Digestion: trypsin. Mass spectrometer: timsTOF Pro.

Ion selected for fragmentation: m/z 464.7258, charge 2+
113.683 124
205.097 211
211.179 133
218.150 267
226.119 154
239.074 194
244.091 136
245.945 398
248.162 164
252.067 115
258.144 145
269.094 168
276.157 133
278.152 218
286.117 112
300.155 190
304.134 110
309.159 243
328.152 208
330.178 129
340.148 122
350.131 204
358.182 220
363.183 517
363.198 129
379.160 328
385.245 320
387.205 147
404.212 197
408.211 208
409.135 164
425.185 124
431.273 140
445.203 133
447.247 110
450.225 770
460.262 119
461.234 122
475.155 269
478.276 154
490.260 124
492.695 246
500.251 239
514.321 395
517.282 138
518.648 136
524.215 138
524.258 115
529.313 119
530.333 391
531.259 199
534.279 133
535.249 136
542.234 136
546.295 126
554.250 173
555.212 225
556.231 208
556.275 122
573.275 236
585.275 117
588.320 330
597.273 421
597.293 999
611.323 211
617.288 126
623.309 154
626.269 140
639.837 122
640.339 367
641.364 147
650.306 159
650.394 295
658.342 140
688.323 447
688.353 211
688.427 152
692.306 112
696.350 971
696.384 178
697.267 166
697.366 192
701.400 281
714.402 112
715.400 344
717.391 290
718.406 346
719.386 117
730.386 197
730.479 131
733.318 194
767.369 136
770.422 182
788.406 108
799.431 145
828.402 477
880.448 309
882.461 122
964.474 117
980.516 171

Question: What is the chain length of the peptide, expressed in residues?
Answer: 8 residues long.

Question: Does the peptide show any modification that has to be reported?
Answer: Negative.

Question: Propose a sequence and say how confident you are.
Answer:
- TMVFSSEK, confident

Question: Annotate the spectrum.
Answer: 597.293 y5, 696.350 y6, 450.225 y4, 363.183 y3, 205.097 a2, 258.144 y2-H2O, 276.157 y2

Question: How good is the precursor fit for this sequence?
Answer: Referenced to the computed m/z of 464.7259, the error is -0.1 ppm.

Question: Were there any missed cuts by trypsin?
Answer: No, none.